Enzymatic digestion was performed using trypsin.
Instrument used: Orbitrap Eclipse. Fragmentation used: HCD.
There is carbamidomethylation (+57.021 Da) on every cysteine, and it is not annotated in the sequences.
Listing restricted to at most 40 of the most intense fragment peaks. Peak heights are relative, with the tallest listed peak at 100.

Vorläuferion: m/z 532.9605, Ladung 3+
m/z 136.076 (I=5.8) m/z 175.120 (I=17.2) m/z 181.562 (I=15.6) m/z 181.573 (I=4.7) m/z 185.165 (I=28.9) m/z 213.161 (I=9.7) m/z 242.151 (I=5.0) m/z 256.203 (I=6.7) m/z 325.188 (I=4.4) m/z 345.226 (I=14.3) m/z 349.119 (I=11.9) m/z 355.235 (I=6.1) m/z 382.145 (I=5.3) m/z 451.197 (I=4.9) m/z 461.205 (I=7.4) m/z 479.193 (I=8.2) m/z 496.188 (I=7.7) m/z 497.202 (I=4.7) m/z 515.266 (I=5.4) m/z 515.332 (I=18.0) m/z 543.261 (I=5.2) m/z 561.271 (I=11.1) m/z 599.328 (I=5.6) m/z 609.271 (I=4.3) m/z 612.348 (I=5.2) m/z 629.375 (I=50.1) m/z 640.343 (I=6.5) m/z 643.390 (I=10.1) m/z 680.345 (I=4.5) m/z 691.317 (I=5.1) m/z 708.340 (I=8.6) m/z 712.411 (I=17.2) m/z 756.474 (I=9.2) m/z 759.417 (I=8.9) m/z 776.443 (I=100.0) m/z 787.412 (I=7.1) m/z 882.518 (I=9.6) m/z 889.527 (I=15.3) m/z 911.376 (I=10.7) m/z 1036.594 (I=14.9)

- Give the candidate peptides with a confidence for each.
  1. VINSM(ox)FIFNK(ac)K(ac)R, probability 90%

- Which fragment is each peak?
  {"y5": 776.443, "y4": 629.375, "a2": 185.165, "y3": 515.332, "y1": 175.120, "y6": 889.527, "y7": 1036.594, "y2": 345.226, "int. NSM(ox)": 349.119, "b5": 561.271, "b2": 213.161, "y5-NH3": 759.417, "b6": 708.340, "int. NSM(ox)F": 496.188, "int. SM(ox)F": 382.145, "b5-H2O": 543.261, "y4-NH3": 612.348, "b6-NH3": 691.317, "a6": 680.345}

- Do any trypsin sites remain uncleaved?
  No.

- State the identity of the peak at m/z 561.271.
  It is b5 at m/z 561.271: the first 5 residues (VINSM), charge 1+.

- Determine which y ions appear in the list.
  y1, y2, y3, y4, y5, y6 and y7.